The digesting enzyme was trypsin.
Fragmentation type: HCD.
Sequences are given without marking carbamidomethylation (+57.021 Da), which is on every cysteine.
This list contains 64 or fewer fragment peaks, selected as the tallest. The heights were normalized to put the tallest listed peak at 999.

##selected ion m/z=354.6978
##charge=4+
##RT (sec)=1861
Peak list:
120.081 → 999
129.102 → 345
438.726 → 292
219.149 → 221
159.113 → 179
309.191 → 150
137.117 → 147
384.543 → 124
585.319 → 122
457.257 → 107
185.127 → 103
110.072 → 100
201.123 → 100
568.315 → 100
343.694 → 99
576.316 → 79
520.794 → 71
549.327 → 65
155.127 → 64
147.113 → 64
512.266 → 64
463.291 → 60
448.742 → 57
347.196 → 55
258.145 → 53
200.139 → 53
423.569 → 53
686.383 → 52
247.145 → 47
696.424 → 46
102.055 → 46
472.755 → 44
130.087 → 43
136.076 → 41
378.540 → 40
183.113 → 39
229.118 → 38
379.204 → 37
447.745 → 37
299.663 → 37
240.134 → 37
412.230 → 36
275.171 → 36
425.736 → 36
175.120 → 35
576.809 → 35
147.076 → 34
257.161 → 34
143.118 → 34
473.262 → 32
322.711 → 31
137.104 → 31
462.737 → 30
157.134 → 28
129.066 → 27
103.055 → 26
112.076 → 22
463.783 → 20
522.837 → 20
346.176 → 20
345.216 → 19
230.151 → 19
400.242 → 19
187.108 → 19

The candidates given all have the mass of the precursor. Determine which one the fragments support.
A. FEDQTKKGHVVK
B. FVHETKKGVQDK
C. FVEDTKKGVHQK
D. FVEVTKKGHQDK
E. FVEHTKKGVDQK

Answer: C

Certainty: very high, 99%
Fragment matches: 102.055 (immonium E) | 110.072 (immonium H) | 120.081 (immonium F) | 129.102 (y1-H2O) | 130.087 (y1-NH3) | 147.113 (y1) | 201.123 (int(VE-CO)) | 219.149 (a2) | 229.118 (int(VE)) | 230.151 (int(TK)) | 247.145 (b2) | 257.161 (y2-H2O) | 258.145 (y2-NH3) | 275.171 (y2) | 309.191 (y8^3) | 412.230 (y3) | 423.569 (y11^3) | 463.291 (y8^2) | 520.794 (y9^2) | 568.315 (y5) | 576.316 (y10-H2O^2) | 576.809 (y10-NH3^2) | 585.319 (y10^2) | 696.424 (y6)